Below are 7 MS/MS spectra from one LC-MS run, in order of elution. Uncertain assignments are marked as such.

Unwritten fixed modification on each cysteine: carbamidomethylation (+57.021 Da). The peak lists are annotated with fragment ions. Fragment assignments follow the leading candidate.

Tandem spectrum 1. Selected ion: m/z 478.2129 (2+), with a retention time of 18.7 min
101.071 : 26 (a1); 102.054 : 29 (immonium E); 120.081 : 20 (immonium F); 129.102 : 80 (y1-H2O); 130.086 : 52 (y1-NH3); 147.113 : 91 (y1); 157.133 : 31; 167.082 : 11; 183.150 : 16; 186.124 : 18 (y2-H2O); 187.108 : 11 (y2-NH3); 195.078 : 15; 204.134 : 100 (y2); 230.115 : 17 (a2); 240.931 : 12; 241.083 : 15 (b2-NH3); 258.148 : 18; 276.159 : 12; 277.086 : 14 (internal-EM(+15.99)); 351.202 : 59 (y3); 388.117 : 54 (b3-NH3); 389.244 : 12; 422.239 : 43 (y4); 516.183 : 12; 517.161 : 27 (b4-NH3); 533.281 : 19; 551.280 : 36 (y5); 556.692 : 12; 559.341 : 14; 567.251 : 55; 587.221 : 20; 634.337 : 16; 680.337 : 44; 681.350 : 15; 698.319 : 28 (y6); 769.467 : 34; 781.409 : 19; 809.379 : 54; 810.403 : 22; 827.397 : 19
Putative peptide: QEM(+15.99)EAFGK - near certain, 99%
Calculated monoisotopic mass: 954.4117 Da; Precursor mass error: -0.5 ppm

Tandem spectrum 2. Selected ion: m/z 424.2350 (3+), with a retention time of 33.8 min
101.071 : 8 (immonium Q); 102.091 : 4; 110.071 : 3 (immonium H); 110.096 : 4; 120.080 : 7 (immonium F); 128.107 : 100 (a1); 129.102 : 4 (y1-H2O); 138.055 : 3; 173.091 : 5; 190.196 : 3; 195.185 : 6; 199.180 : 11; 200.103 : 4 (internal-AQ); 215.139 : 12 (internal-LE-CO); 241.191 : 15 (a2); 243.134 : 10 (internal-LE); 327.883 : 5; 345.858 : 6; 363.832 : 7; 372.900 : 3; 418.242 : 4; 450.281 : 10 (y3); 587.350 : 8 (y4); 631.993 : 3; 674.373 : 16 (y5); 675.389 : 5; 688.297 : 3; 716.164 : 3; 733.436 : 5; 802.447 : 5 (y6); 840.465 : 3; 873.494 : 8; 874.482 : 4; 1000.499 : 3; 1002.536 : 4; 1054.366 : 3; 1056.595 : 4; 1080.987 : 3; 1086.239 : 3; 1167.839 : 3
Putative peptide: (+42.01)-LLEAQSHFRK - very likely, 90%
Calculated monoisotopic mass: 1269.6830 Da; Precursor mass error: +0.2 ppm

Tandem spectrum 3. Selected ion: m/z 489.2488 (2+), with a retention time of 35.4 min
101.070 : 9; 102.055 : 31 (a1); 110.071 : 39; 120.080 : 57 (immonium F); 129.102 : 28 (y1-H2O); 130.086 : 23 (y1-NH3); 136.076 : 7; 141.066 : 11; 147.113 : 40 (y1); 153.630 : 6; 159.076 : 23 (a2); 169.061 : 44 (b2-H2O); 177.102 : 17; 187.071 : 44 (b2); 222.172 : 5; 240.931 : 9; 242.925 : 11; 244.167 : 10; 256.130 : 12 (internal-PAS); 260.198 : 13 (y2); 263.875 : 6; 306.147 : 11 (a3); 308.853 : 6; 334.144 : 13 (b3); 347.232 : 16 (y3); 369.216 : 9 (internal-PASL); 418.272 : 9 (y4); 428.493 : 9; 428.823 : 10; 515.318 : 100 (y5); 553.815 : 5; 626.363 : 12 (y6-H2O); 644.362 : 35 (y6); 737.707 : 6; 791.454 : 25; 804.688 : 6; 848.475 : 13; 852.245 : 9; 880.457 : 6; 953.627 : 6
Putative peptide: (+42.01)-SGFEPASLK - near certain, 99%
Calculated monoisotopic mass: 976.4866 Da; Precursor mass error: -3.6 ppm

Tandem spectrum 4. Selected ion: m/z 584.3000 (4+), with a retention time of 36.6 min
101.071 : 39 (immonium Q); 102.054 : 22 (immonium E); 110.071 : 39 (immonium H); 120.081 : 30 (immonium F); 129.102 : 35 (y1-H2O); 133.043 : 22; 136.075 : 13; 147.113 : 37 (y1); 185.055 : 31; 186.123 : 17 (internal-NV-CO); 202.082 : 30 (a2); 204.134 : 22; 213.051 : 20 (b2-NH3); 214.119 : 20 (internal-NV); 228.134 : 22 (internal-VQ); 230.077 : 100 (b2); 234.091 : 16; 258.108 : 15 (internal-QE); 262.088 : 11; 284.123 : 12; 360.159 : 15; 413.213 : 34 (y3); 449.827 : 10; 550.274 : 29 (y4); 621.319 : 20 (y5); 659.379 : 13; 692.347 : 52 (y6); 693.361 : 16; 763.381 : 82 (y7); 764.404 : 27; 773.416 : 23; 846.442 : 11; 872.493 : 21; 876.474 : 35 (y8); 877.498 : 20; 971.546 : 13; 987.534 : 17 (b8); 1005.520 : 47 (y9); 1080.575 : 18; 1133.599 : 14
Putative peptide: DNVNKRFLN(+0.98)VQELAAAHHEK - toss-up, 50%; alternatively DNVNKRFLNVQ(+0.98)ELAAAHHEK - long shot, 20%; alternatively DNVN(+0.98)KRFLNVQELAAAHHEK - long shot, 10%; alternatively DNVNKRFLNVQELAAAHHEK isolated at M+1 - long shot, 10%

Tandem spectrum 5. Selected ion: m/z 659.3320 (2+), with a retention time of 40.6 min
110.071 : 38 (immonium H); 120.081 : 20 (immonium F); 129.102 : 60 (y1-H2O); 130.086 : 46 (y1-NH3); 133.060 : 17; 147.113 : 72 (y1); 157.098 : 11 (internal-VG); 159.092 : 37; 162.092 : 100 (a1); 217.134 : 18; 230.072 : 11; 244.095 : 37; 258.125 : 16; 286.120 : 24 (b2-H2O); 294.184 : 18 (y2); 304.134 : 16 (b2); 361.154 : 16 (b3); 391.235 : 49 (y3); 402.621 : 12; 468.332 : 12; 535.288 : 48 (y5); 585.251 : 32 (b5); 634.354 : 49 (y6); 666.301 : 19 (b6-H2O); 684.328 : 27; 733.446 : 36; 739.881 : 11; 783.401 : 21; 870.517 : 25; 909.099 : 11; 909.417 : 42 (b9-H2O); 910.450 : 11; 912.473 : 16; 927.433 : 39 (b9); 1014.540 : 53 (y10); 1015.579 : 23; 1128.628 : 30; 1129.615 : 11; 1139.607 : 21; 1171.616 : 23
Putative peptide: (+42.01)-FNGSHVVGSPFK - near certain, 99%
Calculated monoisotopic mass: 1316.6513 Da; Precursor mass error: -1.4 ppm

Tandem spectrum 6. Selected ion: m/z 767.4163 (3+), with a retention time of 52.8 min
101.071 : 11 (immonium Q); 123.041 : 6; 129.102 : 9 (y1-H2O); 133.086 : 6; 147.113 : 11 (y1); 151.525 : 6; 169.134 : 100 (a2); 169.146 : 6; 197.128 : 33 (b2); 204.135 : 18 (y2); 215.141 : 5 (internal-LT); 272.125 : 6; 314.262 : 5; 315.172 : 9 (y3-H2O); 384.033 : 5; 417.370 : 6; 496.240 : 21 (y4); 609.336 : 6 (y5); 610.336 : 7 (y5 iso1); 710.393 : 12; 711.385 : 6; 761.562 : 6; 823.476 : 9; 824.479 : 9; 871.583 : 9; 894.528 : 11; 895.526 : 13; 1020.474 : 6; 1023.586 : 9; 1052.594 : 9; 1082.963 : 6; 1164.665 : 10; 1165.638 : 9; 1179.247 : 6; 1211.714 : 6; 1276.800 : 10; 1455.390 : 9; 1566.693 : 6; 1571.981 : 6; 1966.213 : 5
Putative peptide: PVTGNLRPEEALQALTIYEGK isolated at M+1 - very likely, 90%
Calculated monoisotopic mass: 2298.2220 Da

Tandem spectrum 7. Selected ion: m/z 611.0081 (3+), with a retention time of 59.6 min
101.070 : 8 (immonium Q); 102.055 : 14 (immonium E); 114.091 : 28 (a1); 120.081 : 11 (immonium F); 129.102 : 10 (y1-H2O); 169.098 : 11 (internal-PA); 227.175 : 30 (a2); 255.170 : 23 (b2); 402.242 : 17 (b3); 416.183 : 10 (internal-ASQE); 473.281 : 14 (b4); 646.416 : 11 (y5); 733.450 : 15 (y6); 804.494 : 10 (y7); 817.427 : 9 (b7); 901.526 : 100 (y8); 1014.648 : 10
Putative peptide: (+42.01)-VLFASQEIPASPFRVK - very likely, 90%
Calculated monoisotopic mass: 1830.0040 Da; Precursor mass error: -0.8 ppm

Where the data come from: The sample analysed here came from Homo sapiens. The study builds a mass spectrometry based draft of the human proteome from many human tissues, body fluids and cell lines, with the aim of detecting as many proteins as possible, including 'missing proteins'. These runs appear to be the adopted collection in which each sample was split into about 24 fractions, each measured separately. Proteins were digested with trypsin. Method used for fragmentation: HCD.